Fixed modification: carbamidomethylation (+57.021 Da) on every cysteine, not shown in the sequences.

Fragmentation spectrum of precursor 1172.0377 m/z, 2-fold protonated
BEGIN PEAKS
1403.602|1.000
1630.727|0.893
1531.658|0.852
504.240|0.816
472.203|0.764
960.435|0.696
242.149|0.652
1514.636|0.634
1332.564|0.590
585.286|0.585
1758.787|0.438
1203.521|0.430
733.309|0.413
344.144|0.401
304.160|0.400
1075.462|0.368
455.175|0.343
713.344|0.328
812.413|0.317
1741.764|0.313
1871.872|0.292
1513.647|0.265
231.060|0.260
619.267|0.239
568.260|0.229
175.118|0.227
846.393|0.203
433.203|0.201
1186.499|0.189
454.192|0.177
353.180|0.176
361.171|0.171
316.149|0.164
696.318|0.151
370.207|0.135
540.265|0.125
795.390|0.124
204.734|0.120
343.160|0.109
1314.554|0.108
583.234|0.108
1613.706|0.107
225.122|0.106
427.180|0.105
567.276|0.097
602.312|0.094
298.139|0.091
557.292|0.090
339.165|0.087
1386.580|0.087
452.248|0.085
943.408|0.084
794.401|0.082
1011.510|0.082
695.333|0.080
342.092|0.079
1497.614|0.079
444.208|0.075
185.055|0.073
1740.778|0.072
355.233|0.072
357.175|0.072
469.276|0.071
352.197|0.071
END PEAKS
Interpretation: N[+0.9840]DLQLQVQAEQDNLNDAEER
Probability: 0.95
PTMs: deamidation on N1 | Chemical formula: C94H151N29O41 | Calculated mass: 2342.0622 Da | Precursor mass error: -0.6 ppm | Bond coverage: 18 of 19 | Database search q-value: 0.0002 | Protein match: Myosin-6 (Myh6, Q02566) | Residues the ladder does not order: N1-D2
Ion assignments: {"175.12": "y(1) +R", "304.16": "y(2) +E", "433.20": "y(3) +E", "504.24": "y(4) +A", "619.27": "y(5) +D", "733.31": "y(6) +N", "846.39": "y(7) +L", "960.44": "y(8) +N", "1075.46": "y(9) +D", "1203.52": "y(10) +Q", "1332.56": "y(11) +E", "1403.60": "y(12) +A", "1531.66": "y(13) +Q", "1630.73": "y(14) +V", "1758.79": "y(15) +Q", "1871.87": "y(16) +L", "231.06": "b(2) +N[+0.9840]D", "344.14": "b(3) +L", "472.20": "b(4) +Q", "585.29": "b(5) +L", "713.34": "b(6) +Q", "812.41": "b(7) +V", "1011.51": "b(9) +QA", "943.41": "y(8)-NH3", "1186.50": "y(10)-NH3", "1314.55": "y(11)-H2O", "1386.58": "y(12)-NH3", "1513.65": "y(13)-H2O", "1514.64": "y(13)-NH3", "1613.71": "y(14)-NH3", "1740.78": "y(15)-H2O", "1741.76": "y(15)-NH3", "454.19": "b(4)-H2O", "455.18": "b(4)-NH3", "567.28": "b(5)-H2O", "568.26": "b(5)-NH3", "695.33": "b(6)-H2O", "696.32": "b(6)-NH3", "794.40": "b(7)-H2O", "795.39": "b(7)-NH3", "316.15": "a(3)", "444.21": "a(4)", "557.29": "a(5)", "242.15": "int. LQ", "343.16": "int. DNL", "355.23": "int. LQL", "357.18": "int. DLQ", "370.21": "int. QLQ", "469.28": "int. QLQV"}

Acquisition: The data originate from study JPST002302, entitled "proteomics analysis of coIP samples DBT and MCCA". Sample origin: Mus musculus. Proteins were digested with trypsin. Instrument = Q Exactive; fragmentation = HCD.